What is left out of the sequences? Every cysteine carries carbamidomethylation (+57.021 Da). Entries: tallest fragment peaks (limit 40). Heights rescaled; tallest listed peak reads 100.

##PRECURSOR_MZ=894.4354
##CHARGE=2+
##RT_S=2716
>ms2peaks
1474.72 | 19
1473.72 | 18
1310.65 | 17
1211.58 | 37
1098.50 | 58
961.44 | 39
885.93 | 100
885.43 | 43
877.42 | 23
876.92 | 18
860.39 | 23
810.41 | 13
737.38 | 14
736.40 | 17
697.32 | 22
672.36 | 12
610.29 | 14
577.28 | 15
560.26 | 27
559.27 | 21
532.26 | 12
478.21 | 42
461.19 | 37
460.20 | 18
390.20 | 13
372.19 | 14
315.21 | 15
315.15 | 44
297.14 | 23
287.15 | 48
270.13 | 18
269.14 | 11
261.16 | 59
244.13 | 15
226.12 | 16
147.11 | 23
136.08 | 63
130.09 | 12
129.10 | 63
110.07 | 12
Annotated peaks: y1 +K = 147.11, y2 +N = 261.16, y3 +E = 390.20, y5 +GY = 610.29, y6 +S = 697.32, y7 +Y = 860.39, y8 +T = 961.44, y9 +H = 1098.50, y10 +L = 1211.58, y11 +V = 1310.65, y12 +Y = 1473.72, b2 +QW = 315.15, b3 +Y = 478.21, b4 +V = 577.28, y1-H2O = 129.10, y1-NH3 = 130.09, y2-NH3 = 244.13, y3-H2O = 372.19, b2-H2O = 297.14, b3-H2O = 460.20, b3-NH3 = 461.19, b4-H2O = 559.27, b4-NH3 = 560.26, b5-H2O = 672.36, b6-NH3 = 810.41, a2 = 287.15, p-H2O²⁺ = 885.43, p-NH3²⁺ = 885.93, imm H = 110.07, imm Y = 136.08, y12 isotope = 1474.72
Matches:
- QWYVLHTYSGYENK (prob. 0.99)
Modified residues: none | Formula: C84H114N20O24 | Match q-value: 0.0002 | Source protein: Transcription termination/antitermination protein NusG (nusG, A0AAW9JSK5) | Species: Carnobacterium maltaromaticum | Neutral mass: 1786.856 Da

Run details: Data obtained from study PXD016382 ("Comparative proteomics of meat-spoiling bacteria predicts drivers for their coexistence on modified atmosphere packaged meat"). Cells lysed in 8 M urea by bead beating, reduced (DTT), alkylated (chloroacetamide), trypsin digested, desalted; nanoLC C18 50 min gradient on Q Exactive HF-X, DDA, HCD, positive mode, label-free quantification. Sample conditions: material: bacterial cells; medium: meat simulation medium; time: exponential growth phase. The proteins were cleaved with trypsin. Tandem mass spectra were obtained on Q Exactive HF-X by means of HCD fragmentation.